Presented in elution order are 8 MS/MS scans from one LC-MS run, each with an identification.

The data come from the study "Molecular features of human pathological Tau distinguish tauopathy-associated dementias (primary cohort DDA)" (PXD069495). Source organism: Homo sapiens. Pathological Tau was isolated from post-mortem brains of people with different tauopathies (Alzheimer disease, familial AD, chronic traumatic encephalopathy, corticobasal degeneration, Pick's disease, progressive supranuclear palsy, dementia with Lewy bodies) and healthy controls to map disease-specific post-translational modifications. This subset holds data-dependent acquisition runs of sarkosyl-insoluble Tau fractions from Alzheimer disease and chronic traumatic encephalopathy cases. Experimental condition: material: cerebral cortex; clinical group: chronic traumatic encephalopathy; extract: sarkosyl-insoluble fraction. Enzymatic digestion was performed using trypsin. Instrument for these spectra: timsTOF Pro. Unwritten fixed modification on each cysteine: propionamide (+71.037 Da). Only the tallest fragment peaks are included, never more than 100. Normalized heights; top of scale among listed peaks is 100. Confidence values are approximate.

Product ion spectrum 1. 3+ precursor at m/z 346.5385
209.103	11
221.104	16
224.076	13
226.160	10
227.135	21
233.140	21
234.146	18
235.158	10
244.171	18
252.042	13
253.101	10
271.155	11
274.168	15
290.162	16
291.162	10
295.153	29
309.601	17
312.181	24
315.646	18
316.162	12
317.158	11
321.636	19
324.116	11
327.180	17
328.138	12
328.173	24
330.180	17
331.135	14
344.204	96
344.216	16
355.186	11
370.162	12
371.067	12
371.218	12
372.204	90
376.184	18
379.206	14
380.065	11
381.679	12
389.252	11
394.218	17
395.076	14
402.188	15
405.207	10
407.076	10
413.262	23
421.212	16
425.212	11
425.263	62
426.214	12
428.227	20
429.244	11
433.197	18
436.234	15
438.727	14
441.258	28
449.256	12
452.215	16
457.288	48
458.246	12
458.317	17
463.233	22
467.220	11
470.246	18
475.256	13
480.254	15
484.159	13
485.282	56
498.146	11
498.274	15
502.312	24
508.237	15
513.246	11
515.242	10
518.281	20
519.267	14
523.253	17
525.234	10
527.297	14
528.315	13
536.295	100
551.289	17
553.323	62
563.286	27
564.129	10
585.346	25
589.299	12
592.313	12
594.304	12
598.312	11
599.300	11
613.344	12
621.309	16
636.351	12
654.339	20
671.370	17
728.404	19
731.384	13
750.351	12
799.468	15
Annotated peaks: y2+ = 312.181, y3+ = 425.263, y4+ = 553.323, y7++ = 441.258, b2+ = 271.155, b3+ = 372.204, b4+ = 485.282, b5+ = 613.344, y2-NH3+ = 295.153, y4-NH3+ = 536.295, a3+ = 344.204, a4+ = 457.288, a5+ = 585.346
Interpretation: RNTLQLHR [99%]
Modified residues: none; Share of listed intensity explained: 34%; From protein: Large ribosomal subunit protein eL15 (RPL15, P61313); Precursor neutral mass: 1036.594 Da; Order not shown by the fragments: H7-R8

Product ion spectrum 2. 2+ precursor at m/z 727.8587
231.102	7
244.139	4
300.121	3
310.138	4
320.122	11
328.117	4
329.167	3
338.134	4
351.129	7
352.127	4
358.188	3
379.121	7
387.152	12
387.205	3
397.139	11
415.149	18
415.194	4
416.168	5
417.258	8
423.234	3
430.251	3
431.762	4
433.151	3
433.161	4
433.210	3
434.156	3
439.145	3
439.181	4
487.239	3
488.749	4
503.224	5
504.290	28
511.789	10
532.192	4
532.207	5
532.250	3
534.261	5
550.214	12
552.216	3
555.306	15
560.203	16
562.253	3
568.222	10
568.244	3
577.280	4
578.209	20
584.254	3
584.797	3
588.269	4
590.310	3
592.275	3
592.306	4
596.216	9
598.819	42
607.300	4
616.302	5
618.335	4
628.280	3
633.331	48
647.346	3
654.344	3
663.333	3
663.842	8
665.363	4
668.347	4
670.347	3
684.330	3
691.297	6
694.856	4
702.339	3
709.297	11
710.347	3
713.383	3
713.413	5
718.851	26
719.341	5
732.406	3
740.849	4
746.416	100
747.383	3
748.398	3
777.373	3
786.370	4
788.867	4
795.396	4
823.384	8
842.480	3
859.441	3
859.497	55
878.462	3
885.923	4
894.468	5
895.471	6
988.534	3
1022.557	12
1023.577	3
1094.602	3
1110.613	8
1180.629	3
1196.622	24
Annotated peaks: y3+ = 417.258, y4+ = 504.290, y5+ = 633.331, y6+ = 746.416, y7+ = 859.497, y7++ = 430.251, y8+ = 1022.557, y8++ = 511.789, y9++ = 555.306, y10+ = 1196.622, y10++ = 598.819, y11++ = 663.333, b4+ = 433.161, b5+ = 596.216, b6+ = 709.297, y5-NH3+ = 616.302, y7-NH3+ = 842.480, y10-NH3++ = 590.310, y11-H2O++ = 654.344, b3-H2O+ = 328.117, b4-H2O+ = 415.149, b5-H2O+ = 578.209, b6-H2O+ = 691.297, a2+ = 231.102, a5+ = 568.222, precursor-H2O++ = 718.851, precursor-NH3++ = 719.341, internal SSY-H2O = 320.122, internal SSY = 338.134
Interpretation: EESSYILESNRK [99%]
Modified residues: none; Share of listed intensity explained: 61%; From protein: Protein RUFY3 (RUFY3, Q7L099); Precursor neutral mass: 1453.703 Da; Order not shown by the fragments: N10-K12

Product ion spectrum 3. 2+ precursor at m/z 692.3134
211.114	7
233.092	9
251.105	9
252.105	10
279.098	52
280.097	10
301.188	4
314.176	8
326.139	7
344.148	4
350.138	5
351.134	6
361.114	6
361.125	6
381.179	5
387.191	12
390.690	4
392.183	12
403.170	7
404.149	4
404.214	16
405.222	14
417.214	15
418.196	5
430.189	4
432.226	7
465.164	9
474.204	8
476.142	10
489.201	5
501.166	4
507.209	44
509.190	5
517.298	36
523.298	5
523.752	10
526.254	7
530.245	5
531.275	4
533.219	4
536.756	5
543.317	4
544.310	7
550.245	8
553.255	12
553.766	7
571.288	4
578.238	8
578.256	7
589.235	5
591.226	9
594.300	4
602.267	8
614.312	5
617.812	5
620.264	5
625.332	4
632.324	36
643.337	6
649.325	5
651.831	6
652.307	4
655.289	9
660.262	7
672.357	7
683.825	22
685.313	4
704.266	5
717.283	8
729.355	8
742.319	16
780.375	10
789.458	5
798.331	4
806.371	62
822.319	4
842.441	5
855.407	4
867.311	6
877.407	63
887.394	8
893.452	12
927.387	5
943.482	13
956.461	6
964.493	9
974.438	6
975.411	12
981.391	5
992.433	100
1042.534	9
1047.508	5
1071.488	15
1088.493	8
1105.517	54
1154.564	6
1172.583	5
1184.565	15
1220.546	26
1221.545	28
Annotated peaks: y3+ = 404.214, y4+ = 517.298, y5+ = 632.324, y6+ = 806.371, y7+ = 877.407, y8+ = 992.433, y9+ = 1105.517, y10+ = 1220.546, b2+ = 279.098, b3+ = 392.183, b4+ = 507.209, b7+ = 867.311, y3-NH3+ = 387.191, y5-H2O+ = 614.312, y8-NH3+ = 975.411, y9-NH3+ = 1088.493, y10-NH3++ = 602.267, b4-H2O+ = 489.201, a2+ = 251.105, internal LDAC = 474.204, internal DACD = 476.142, y10+ isotope = 1221.545
Interpretation: YDLDACDIQEK [99%]
Modified residues: only the fixed ones; Share of listed intensity explained: 53%; From protein: Cyclin-G-associated kinase (GAK, O14976); Precursor neutral mass: 1382.612 Da; Order not shown by the fragments: Q9-K11

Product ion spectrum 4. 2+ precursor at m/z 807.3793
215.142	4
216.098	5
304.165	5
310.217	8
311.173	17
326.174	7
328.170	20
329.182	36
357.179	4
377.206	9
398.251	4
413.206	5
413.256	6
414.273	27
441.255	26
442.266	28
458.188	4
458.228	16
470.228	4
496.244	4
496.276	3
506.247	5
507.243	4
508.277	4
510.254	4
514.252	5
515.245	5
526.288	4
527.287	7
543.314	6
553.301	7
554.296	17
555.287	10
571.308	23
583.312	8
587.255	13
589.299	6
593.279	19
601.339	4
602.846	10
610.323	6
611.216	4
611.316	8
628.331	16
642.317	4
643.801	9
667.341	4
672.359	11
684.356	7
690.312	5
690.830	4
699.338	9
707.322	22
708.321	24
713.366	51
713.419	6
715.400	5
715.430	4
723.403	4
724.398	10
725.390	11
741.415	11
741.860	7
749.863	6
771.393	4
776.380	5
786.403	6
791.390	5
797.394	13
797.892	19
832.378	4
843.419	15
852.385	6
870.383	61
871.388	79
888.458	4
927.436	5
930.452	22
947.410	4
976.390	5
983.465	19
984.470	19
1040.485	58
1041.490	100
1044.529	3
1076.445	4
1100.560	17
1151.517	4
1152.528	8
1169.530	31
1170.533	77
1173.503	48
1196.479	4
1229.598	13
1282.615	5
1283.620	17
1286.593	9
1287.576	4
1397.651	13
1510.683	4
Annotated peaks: y2+ = 304.165, y5+ = 589.299, y7+ = 832.378, y8+ = 947.410, y9+ = 1076.445, y10+ = 1173.503, y10++ = 587.255, y11+ = 1286.593, y11++ = 643.801, y13++ = 741.860, b3+ = 328.170, b4+ = 441.255, b6+ = 667.341, a4+ = 413.256
Interpretation: MPVLPEDQDVADER [90%]
Modified residues: none; Share of listed intensity explained: 12%; From protein: Phospholipid-transporting ATPase ABCA3 (ABCA3, Q99758); Precursor neutral mass: 1612.744 Da; Order not shown by the fragments: P2-V3, Q8-D9, V10-D12, E13-R14
Probable second peptide in the scan: LTNLEGIYNSETEK, 2+, precursor 805.90. Ions: b2+ = 215.142, b3+ = 329.182, y3+ = 377.206, b4+ = 442.266, y4+ = 506.247, b5+ = 571.308, y5+ = 593.279, b6+ = 628.331, y6+ = 707.322, b7+ = 741.415, y7+ = 870.383, y8+ = 983.465, y10+ = 1169.530, y11+ = 1282.615

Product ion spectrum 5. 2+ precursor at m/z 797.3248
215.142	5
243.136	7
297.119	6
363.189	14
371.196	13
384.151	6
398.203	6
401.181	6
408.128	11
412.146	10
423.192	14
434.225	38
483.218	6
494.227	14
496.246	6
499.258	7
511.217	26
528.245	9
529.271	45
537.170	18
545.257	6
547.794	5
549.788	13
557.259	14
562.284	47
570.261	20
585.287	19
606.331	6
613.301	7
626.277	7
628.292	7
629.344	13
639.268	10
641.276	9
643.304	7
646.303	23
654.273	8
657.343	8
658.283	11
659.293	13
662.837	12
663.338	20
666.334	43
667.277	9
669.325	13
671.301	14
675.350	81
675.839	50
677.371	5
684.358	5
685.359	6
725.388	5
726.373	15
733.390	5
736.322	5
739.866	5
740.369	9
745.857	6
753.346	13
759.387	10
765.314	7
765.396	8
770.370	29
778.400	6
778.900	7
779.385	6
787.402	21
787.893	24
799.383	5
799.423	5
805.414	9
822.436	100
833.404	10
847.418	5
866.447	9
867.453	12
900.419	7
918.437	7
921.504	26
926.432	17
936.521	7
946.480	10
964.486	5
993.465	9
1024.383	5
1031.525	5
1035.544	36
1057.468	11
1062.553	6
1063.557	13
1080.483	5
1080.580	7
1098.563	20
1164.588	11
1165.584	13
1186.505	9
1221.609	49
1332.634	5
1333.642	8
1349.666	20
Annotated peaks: y3+ = 423.192, y4+ = 570.261, y5+ = 669.325, y7+ = 926.432, y8+ = 1057.468, y9+ = 1186.505, y10++ = 667.277, b3+ = 408.128, b4+ = 537.170, b8+ = 1024.383, y6-CH4SO+ = 733.390, y6-H2O+ = 779.385, y10-H2O++ = 658.283
Interpretation: MEM(ox)EMEQVFEM(ox)K [85%]; or M(ox)EMEMEQVFEM(ox)K [5%]
Modified residues: oxidation on M3 and oxidation on M11; Share of listed intensity explained: 11%; From protein: Septin-7 (SEPTIN7, Q16181); Precursor neutral mass: 1592.635 Da; Order not shown by the fragments: M1-E2, E6-Q7, E10-K12
Probable second peptide in the scan: LEQGENVFLQATDK, 2+, precursor 796.41. Ions: b2+ = 243.136, y3+ = 363.189, b3+ = 371.196, y4+ = 434.225, b5+ = 557.259, y5+ = 562.284, b6+ = 671.301, b7+ = 770.370, y7+ = 822.436, y8+ = 921.504, y9+ = 1035.544, y10+ = 1164.588, y11+ = 1221.609, y12+ = 1349.666

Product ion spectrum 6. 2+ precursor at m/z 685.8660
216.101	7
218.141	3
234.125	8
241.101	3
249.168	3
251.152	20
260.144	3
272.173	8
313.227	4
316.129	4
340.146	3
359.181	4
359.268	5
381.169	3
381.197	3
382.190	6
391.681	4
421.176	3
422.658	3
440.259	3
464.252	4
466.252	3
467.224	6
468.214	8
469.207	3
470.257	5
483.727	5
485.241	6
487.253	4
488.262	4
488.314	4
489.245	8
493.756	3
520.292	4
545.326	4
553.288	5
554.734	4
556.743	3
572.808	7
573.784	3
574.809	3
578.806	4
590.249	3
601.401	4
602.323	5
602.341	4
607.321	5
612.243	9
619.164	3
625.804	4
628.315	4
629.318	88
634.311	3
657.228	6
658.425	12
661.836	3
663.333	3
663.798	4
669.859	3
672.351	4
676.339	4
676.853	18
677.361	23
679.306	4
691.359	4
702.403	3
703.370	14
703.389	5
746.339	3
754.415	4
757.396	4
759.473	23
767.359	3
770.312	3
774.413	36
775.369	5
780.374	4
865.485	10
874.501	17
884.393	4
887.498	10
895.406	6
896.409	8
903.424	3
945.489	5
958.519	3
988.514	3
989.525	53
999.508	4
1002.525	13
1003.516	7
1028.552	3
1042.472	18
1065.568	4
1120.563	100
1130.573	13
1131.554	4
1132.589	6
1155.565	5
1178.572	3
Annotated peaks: y4+ = 488.314, y5+ = 601.401, y6+ = 658.425, y7+ = 759.473, y8+ = 874.501, y9+ = 989.525, y10+ = 1120.563, y11++ = 629.318, b2+ = 251.152, b3+ = 382.190, b5+ = 612.243, b7+ = 770.312, b9-H2O++ = 483.727, b11-H2O+ = 1178.572, precursor-H2O++ = 676.853, precursor-H2O++ isotope = 677.361
Interpretation: IHMDDTGLTVLR [99%]
Modified residues: none; Share of listed intensity explained: 47%; From protein: Protein unc-13 homolog A (UNC13A, Q9UPW8); Precursor neutral mass: 1369.717 Da; Order not shown by the fragments: T9-R12

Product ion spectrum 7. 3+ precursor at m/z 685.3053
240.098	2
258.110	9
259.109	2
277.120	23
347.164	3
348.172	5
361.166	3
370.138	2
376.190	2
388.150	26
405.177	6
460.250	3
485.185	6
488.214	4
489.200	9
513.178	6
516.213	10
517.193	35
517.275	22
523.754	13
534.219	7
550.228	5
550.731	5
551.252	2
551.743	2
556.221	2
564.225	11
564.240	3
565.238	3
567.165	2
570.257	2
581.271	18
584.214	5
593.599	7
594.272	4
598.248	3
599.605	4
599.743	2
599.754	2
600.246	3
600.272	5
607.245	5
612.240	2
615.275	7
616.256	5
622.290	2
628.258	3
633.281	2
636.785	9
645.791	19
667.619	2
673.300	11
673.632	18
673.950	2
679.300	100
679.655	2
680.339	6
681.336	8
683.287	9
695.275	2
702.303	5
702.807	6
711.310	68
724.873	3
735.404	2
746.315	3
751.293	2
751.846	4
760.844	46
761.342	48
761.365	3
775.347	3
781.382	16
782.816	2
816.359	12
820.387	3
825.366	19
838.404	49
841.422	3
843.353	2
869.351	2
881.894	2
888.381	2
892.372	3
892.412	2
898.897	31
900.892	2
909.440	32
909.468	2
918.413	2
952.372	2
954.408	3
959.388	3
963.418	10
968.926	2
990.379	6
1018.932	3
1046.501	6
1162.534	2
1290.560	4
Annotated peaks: y3+ = 347.164, y4+ = 460.250, y5+ = 517.275, y6+ = 680.339, y7+ = 781.382, y8+ = 838.404, y9+ = 909.440, y10+ = 1046.501, y10++ = 523.754, y11++ = 581.271, y12+ = 1290.560, y12++ = 645.791, y13++ = 711.310, y14++ = 760.844, y15++ = 825.366, y16++ = 898.897, y16+++ = 599.605, y17++ = 963.418, b2+ = 258.110, b3+ = 405.177, b4+ = 534.219, b5+ = 633.281, y8-H2O+ = 820.387, y9-NH3+ = 892.412, y12-H2O++ = 636.785, y13-H2O++ = 702.303, y14-H2O++ = 751.846, y15-H2O++ = 816.359, y17-H2O++ = 954.408, b2-H2O+ = 240.098, b3-NH3+ = 388.150, b4-H2O+ = 516.213, b4-NH3+ = 517.193, b5-H2O+ = 615.275, b5-NH3+ = 616.256, b6-H2O+ = 746.315, b8-H2O+ = 990.379, b9-H2O++ = 564.225, b10-H2O++ = 599.743, b11-H2O++ = 628.258, precursor-H2O+++ = 679.300, internal EF-H2O = 259.109, internal EF = 277.120, internal FEV = 376.190, internal EVME = 489.200, internal MEDH = 513.178, y13-H2O++ isotope = 702.807, y14++ isotope = 761.342
Interpretation: QEFEVMEDHAGTYGLGDR [99%]
Modified residues: none; Share of listed intensity explained: 80%; From protein: Microtubule-associated protein tau (MAPT, P10636); Precursor neutral mass: 2052.894 Da; Order not shown by the fragments: G16-R18

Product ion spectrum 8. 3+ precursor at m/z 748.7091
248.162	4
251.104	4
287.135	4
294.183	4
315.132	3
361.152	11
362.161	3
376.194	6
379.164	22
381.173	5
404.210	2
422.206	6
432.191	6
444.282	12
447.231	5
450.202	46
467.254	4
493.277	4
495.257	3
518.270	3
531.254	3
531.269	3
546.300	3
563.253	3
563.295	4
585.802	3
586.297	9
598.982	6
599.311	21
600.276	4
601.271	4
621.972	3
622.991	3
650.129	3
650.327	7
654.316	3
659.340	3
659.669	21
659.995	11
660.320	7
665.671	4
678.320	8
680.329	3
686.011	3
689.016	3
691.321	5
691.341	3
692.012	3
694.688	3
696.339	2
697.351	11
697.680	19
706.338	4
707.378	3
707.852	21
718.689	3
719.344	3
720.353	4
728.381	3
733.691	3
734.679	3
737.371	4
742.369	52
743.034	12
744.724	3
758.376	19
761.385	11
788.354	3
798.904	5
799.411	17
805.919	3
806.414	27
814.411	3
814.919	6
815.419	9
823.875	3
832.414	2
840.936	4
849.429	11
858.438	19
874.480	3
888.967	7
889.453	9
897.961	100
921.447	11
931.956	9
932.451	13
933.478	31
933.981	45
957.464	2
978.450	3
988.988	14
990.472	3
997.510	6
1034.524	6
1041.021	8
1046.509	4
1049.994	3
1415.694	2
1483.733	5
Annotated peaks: y4+ = 376.194, y5+ = 447.231, y6+ = 546.300, y8+ = 806.414, y9+ = 921.447, y10+ = 1034.524, y11++ = 586.297, y13++ = 650.327, y15+ = 1483.733, y15++ = 742.369, y16++ = 798.904, y17++ = 849.429, y18++ = 897.961, y19++ = 933.478, y20++ = 997.510, y21++ = 1041.021, b2+ = 251.104, b3+ = 379.164, b4+ = 450.202, b7+ = 761.385, b8+ = 858.438, y18-H2O++ = 888.967, y18-NH3++ = 889.453, y20-NH3++ = 988.988, b3-H2O+ = 361.152, b4-H2O+ = 432.191, a4+ = 422.206, precursor-NH3+++ = 743.034, internal SQA = 287.135, internal PSGAHL = 563.295, y19++ isotope = 933.981
Interpretation: YSQAPTLPSGAHLDPYVAGSGR [99%]
Modified residues: none; Share of listed intensity explained: 57%; From protein: Liprin-alpha-3 (PPFIA3, O75145); Precursor neutral mass: 2243.105 Da; Order not shown by the fragments: G10-A11, P15-Y16, G19-R22